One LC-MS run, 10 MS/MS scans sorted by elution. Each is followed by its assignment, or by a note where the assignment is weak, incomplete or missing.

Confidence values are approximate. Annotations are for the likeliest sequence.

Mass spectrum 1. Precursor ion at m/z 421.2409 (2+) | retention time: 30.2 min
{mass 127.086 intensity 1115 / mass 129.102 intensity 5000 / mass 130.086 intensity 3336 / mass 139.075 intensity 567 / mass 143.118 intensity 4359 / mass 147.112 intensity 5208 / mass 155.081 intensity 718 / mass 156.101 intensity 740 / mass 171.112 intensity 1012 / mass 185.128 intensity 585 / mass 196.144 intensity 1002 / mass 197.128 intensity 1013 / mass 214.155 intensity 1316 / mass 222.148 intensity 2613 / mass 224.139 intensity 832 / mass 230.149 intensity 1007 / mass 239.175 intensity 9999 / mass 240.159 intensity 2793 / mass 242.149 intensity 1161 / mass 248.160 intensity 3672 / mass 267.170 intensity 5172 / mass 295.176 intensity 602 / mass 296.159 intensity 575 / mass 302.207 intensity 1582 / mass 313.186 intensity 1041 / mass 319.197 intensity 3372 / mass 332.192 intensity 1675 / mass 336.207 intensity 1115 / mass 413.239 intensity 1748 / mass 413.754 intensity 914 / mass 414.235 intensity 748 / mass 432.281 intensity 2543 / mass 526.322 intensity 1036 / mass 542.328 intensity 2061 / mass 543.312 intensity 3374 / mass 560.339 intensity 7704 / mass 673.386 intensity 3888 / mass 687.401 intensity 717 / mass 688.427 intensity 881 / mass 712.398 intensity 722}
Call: no reliable match

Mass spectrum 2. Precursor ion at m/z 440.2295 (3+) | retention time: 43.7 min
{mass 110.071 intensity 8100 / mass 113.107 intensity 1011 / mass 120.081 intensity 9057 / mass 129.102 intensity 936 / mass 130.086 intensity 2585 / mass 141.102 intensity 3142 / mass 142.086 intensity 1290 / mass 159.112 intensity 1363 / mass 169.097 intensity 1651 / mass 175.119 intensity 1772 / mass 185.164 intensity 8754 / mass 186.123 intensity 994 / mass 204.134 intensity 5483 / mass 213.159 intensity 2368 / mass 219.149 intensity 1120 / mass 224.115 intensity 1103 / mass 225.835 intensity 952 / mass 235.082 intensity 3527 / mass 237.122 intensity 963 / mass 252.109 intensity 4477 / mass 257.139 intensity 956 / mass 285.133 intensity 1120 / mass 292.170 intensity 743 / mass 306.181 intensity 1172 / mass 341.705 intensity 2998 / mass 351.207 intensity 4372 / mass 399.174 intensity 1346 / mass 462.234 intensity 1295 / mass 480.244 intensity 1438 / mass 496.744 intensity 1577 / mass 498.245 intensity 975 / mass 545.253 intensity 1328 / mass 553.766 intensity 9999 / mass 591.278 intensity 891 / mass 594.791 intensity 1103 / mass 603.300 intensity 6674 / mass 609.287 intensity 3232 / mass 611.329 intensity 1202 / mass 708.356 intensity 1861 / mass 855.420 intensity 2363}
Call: unknown

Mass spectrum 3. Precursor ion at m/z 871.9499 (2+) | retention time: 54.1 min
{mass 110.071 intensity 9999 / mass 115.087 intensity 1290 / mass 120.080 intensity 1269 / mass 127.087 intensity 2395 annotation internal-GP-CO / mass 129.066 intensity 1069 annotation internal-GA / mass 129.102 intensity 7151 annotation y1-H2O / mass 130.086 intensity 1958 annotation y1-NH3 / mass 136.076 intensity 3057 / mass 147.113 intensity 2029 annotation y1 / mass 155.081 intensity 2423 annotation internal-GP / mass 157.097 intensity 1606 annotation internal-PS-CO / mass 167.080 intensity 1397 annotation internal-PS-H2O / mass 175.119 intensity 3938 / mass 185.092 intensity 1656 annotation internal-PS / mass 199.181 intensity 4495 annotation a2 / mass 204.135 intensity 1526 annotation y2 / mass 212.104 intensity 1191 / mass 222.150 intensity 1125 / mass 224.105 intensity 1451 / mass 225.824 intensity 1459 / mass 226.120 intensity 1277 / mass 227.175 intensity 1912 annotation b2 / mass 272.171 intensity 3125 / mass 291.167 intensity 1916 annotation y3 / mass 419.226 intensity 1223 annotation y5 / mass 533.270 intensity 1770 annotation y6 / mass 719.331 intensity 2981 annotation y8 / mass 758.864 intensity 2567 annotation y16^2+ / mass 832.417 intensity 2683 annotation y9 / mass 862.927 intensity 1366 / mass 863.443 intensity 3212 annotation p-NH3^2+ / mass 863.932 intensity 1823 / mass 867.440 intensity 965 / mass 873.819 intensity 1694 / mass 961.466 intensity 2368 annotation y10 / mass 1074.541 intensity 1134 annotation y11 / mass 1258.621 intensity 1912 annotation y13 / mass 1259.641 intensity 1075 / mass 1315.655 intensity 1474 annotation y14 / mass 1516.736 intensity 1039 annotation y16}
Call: LISNGPSLELGENGASGK (99%)
PTMs: none
Bond coverage: 12 of 17
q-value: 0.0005
Protein match: AT-rich interactive domain-containing protein 2 (ARID2, Q68CP9)
Order not shown by the fragments: S3-N4, P6-S7, G11-E12, G14-A15

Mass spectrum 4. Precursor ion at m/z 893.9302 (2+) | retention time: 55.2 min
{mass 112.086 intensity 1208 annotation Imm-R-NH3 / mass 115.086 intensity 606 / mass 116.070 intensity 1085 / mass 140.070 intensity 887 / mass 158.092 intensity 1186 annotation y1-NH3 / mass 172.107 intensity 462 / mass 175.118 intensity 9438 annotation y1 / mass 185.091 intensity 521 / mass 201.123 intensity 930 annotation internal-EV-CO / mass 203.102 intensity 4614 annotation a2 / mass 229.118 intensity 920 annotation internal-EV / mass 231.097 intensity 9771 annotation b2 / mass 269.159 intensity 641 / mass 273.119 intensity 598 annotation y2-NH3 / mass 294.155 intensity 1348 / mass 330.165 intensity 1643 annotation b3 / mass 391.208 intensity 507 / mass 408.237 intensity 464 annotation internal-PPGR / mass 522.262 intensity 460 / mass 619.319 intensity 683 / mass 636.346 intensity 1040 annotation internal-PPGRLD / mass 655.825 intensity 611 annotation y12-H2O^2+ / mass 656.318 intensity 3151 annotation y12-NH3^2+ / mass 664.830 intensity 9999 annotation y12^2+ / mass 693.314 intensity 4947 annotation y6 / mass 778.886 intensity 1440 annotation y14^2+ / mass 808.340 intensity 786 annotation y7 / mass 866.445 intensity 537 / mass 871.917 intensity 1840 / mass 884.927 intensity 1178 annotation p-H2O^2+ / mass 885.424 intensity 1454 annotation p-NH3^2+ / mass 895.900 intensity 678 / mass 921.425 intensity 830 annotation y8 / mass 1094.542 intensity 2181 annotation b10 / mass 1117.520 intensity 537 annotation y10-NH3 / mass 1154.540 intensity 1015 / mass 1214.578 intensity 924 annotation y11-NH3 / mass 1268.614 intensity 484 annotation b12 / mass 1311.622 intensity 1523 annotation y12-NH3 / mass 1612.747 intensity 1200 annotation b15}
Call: TEVEPPGRLDSSTQDR (99%)
PTMs: none
Bond coverage: 8 of 15
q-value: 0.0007
Protein match: Bromodomain-containing protein 7 (BRD7, Q9NPI1)
Order not shown by the fragments: T1-E2, P5-R8, T13-D15

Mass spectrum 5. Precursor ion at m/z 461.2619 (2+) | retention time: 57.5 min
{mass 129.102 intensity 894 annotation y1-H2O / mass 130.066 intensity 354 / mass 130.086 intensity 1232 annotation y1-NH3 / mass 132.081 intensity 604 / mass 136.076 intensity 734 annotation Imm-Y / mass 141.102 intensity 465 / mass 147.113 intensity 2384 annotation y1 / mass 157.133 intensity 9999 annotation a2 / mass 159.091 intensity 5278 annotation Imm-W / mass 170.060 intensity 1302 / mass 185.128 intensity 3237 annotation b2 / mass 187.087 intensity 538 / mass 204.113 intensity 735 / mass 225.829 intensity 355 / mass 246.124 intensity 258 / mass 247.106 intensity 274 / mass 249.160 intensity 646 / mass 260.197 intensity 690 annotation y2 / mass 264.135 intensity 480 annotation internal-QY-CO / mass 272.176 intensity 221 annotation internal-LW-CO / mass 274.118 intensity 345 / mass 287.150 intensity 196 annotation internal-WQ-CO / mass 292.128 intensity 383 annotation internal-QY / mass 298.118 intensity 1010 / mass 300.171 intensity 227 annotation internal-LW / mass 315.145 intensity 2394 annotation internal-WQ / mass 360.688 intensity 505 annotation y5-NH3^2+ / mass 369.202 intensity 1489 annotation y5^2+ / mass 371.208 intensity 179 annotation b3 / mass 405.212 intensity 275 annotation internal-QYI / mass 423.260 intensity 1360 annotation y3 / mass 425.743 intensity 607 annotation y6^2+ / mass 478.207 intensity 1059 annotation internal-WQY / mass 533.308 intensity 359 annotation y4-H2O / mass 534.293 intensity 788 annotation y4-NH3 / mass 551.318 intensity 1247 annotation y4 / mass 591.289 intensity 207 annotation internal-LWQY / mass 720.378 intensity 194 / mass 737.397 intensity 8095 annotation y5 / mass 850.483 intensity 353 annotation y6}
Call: ALWQYIK (99%)
PTMs: none
Bond coverage: 6 of 6
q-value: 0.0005
Protein match: SWI/SNF-related matrix-associated actin-dependent regulator of chromatin subfamily D member 1 (SMARCD1, Q96GM5)
Order not shown by the fragments: none

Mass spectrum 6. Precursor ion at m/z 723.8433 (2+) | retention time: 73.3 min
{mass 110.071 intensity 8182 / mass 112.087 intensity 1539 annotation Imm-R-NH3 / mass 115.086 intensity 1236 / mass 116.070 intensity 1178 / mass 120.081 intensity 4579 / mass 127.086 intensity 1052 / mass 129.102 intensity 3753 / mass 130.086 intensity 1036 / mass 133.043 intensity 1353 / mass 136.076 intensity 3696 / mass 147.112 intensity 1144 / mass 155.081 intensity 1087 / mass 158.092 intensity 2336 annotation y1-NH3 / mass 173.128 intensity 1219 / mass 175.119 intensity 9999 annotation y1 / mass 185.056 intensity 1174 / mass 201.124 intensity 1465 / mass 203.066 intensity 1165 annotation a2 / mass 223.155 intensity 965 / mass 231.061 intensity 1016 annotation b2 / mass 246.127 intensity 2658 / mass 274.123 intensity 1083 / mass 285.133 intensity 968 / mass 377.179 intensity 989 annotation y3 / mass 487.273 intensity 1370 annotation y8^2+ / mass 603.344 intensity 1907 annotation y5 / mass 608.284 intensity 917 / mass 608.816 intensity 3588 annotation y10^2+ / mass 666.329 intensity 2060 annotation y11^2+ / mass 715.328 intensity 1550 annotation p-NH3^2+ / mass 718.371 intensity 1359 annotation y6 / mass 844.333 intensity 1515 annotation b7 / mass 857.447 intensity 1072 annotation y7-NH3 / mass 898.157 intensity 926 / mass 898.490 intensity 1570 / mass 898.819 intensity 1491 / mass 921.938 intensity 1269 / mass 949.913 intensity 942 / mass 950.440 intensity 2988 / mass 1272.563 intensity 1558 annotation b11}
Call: DDNEVRDLISDR (99%)
PTMs: none
Bond coverage: 7 of 11
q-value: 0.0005
Protein match: AT-rich interactive domain-containing protein 2 (ARID2, Q68CP9)
Order not shown by the fragments: N3-E4, V5-R6, S10-D11

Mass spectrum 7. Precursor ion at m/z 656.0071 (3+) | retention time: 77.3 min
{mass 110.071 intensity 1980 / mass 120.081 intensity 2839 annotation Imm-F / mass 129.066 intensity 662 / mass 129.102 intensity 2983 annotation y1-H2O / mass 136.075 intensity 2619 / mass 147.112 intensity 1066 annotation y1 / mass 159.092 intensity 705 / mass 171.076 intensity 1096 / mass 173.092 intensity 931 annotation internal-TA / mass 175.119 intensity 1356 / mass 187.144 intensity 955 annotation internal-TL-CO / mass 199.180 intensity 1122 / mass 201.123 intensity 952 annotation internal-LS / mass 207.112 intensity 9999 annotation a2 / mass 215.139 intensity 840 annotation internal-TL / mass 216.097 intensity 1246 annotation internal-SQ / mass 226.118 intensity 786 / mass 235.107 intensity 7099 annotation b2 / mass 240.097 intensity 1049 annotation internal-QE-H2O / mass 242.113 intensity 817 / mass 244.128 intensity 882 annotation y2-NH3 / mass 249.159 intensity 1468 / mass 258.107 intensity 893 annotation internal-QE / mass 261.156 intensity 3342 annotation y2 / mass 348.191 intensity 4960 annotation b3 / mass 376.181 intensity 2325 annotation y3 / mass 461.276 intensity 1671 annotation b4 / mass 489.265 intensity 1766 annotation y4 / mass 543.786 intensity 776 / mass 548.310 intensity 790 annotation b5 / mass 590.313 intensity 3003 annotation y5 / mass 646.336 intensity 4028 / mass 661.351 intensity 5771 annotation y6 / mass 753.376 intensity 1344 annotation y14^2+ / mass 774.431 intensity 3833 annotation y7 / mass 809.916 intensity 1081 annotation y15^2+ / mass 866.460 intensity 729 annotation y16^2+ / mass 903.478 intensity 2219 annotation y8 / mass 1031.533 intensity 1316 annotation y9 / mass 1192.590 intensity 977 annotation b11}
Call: SFLLSTASQQEIATLDNK (99%)
PTMs: none
Bond coverage: 13 of 17
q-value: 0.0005
Protein match: SWI/SNF-related matrix-associated actin-dependent regulator of chromatin subfamily D member 1 (SMARCD1, Q96GM5)
Order not shown by the fragments: S1-F2, T6-Q9

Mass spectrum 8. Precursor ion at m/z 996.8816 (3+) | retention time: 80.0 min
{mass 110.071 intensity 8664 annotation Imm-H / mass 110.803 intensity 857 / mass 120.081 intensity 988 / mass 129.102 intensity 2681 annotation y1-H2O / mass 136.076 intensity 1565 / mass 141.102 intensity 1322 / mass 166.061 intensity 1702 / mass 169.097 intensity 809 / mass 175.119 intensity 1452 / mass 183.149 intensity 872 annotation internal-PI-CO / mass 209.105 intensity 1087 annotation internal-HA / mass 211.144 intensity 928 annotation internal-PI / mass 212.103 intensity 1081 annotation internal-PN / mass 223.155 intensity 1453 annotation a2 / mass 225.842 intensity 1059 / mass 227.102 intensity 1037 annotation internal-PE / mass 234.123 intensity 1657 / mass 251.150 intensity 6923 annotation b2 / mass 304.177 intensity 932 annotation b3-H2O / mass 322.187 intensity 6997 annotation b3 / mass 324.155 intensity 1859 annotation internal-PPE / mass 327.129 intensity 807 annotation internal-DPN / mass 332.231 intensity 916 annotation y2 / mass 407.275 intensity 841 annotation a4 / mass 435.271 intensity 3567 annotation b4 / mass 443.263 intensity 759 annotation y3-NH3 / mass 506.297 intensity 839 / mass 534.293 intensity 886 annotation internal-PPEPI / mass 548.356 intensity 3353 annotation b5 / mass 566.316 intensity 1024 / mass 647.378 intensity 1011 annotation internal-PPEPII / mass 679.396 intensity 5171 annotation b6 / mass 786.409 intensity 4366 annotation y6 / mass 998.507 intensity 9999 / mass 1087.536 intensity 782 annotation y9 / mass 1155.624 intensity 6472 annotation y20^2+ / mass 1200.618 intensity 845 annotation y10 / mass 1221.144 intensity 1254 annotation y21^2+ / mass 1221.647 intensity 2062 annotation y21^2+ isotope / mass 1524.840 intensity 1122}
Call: LHALLMPPEPIIINHVISVDPNDQK[Carbamidomethyl]K (40%) or something unlisted (60%)

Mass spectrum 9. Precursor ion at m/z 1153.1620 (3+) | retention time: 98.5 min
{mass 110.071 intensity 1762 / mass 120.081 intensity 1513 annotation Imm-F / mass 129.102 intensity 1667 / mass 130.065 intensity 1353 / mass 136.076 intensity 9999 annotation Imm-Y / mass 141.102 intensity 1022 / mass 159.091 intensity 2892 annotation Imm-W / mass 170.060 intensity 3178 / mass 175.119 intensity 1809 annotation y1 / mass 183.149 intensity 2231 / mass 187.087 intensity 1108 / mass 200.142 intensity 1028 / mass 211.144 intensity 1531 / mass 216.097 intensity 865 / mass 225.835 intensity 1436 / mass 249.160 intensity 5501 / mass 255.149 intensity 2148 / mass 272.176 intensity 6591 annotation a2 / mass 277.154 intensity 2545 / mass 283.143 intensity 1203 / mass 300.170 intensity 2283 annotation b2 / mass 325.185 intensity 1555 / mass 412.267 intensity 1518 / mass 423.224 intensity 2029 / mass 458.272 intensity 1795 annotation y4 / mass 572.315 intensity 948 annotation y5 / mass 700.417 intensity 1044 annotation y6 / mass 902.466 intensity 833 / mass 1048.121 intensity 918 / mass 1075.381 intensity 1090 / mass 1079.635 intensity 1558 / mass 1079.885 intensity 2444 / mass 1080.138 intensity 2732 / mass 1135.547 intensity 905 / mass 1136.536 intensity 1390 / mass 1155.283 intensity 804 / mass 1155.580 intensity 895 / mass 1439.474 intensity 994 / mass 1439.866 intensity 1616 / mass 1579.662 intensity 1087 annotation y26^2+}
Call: WILDTDTFN[Ammonia-loss]EWMNEEDYEVNDDKNPVSR (10%) or WILDTDTFNEWMN[Ammonia-loss]EEDYEVNDDKNPVSR (10%) or WILDTDTFNEWMNEEDYEVN[Ammonia-loss]DDKNPVSR (10%) or something unlisted (70%)

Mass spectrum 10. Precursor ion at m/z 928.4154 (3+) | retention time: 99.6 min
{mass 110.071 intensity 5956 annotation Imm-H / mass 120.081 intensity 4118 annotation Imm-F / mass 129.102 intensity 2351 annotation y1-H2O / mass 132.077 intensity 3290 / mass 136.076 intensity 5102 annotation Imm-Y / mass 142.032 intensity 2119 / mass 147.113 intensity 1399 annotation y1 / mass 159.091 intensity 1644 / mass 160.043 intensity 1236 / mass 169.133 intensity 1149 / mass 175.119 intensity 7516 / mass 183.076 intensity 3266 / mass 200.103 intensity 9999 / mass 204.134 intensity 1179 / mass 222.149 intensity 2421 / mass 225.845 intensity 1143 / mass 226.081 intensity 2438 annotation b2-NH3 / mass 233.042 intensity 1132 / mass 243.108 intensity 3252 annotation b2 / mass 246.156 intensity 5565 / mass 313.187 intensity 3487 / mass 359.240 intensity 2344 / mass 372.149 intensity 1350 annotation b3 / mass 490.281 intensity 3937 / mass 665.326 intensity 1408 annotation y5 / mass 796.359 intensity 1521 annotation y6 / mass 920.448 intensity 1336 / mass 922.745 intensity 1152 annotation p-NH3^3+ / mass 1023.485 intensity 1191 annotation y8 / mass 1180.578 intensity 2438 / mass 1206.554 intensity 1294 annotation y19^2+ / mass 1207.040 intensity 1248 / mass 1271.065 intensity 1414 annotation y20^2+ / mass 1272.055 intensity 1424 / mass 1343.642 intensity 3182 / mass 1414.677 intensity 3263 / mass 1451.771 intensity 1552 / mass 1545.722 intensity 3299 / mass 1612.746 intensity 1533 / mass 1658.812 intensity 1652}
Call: NQEYETLDHLEC[Carbamidomethyl]DLNLMFE[Carbamidomethyl]NAK (30%) or NQEYETLDHLEC[Carbamidomethyl]DLNLMFENAK[Carbamidomethyl] (5%) or something unlisted (65%)

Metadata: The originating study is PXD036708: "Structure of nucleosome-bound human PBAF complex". The origin of the sample is Homo sapiens. The sample: strain: Expi293F; material: purified recombinant PBAF complex bound to acetylated nucleosome; treatment: DSS cross-linking with ADP-BeF3. The enzyme used for digestion was trypsin. The mass spectrometer used was Q Exactive, with HCD as the fragmentation method.